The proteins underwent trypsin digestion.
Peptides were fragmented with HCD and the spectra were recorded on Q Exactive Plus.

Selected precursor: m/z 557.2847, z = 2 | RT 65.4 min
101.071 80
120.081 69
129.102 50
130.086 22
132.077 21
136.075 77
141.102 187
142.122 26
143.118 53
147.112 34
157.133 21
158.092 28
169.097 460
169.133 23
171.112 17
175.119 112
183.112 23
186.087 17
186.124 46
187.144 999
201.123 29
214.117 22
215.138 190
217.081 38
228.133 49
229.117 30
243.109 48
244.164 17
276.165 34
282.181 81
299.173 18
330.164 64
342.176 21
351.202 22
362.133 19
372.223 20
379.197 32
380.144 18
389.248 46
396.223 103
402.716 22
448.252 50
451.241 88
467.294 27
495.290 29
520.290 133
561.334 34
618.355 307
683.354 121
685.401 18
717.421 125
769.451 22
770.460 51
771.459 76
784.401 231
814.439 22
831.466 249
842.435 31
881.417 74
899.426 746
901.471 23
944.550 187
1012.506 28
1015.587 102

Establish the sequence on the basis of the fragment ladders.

The precursor m/z of 557.2847 at charge 2+ translates to a neutral mass of 1112.555 Da.

Here is the y series, read from the C-terminus and starting from water plus a proton (19.018):
y1 175.119: +156.101 = R
y2 276.165: +101.046 = T
y3 389.248: +113.083 = L/I
y4 520.290: +131.042 = M
y5 683.354: +163.064 = Y
y6 784.401: +101.047 = T
y7 899.426: +115.025 = D
y8 1012.506: +113.080 = L/I
From the last y ion to the intact peptide (MH+): 101.06 = T

Start at 1.007 (a proton) and follow the b series from the N-terminus:
b2 215.138: +214.131 = a gap (could be L/I + T, in either order)
b3 330.164: +115.026 = D

matched_peptide = TLDTYMLTR; calculated_mass = 1112.554 Da. These steps cannot tell L from I.

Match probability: 0.99
Peak assignments:
136.075 → immonium Y
158.092 → y1-NH3
175.119 → y1
187.144 → a2
201.123 → internal LD-CO
215.138 → b2
217.081 → internal DT
229.117 → internal LD
276.165 → y2
330.164 → b3
342.176 → y5^2
362.133 → internal DTY-H2O
372.223 → y3-NH3
380.144 → internal DTY
389.248 → y3
520.290 → y4
683.354 → y5
784.401 → y6
881.417 → y7-H2O
899.426 → y7
1012.506 → y8